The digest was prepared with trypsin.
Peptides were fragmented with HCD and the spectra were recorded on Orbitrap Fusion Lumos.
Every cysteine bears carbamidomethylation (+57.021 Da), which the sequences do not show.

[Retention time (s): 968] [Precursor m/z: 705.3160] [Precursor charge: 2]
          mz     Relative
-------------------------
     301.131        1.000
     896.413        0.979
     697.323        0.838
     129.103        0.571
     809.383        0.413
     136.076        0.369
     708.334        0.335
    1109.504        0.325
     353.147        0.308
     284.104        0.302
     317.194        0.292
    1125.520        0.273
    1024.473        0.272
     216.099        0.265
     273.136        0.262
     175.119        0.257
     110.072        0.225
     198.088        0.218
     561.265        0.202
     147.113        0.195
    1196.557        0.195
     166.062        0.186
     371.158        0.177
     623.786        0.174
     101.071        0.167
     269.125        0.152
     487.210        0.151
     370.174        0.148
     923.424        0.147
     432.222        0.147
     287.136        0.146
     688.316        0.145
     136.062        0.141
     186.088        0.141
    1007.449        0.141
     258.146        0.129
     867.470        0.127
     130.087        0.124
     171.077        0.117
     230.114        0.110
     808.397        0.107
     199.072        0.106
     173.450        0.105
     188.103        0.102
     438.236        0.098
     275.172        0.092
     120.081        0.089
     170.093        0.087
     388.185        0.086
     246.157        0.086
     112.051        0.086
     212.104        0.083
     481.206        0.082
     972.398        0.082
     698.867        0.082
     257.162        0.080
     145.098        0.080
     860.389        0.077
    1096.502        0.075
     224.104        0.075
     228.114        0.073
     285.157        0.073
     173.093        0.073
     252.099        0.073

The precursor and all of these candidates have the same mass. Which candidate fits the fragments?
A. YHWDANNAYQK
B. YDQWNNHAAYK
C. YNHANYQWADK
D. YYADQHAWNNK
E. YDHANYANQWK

Chosen: A (YHWDANNAYQK).

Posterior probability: 0.99
Identified fragments:
* 147.113 = y1
* 275.172 = y2
* 438.236 = y3
* 808.397 = y7
* 923.424 = y8
* 1109.504 = y9
* 623.786 = y10++
* 301.131 = b2
* 487.210 = b3
* 972.398 = b8
* 129.103 = y1-H2O
* 130.087 = y1-NH3
* 257.162 = y2-H2O
* 258.146 = y2-NH3
* 273.136 = a2
* 101.071 = imm. Q
* 110.072 = imm. H
* 136.076 = imm. Y